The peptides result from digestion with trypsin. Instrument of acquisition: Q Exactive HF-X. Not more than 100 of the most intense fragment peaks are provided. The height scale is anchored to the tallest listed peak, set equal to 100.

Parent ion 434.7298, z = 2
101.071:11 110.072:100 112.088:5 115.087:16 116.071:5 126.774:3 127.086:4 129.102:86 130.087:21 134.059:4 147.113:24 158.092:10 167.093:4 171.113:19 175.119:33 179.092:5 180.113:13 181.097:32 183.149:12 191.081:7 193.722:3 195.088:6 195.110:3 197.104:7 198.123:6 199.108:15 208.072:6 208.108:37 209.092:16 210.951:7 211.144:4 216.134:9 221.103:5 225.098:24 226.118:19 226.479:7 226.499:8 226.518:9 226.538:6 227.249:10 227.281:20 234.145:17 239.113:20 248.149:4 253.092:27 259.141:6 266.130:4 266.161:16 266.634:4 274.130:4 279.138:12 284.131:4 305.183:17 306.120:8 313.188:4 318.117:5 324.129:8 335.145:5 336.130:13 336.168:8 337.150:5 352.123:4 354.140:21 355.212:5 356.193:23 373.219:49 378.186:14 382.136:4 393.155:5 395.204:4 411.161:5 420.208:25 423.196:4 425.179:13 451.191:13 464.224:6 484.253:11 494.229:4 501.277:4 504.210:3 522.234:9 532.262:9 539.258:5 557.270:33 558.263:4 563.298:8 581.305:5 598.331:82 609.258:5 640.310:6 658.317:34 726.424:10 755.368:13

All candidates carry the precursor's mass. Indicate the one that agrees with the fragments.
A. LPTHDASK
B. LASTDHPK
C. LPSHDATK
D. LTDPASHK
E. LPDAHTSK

A (LPTHDASK). Compare the matched b and y ions: 10 for A, 3 for B, 5 for C, 3 for D and 6 for E.

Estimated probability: 99%
Fragment matches:
  147.113 y1
  234.145 y2
  305.183 y3
  420.208 y4
  557.270 y5
  279.138 y5++
  658.317 y6
  755.368 y7
  378.186 y7++
  211.144 b2
  129.102 y1-H2O
  130.087 y1-NH3
  216.134 y2-H2O
  539.258 y5-H2O
  640.310 y6-H2O
  183.149 a2
  324.129 int HDA
  336.130 int THD-H2O
  336.168 int PTH
  354.140 int THD
  411.161 int HDAS
  425.179 int THDA
  451.191 int PTHD
  522.234 int PTHDA
  110.072 imm(H)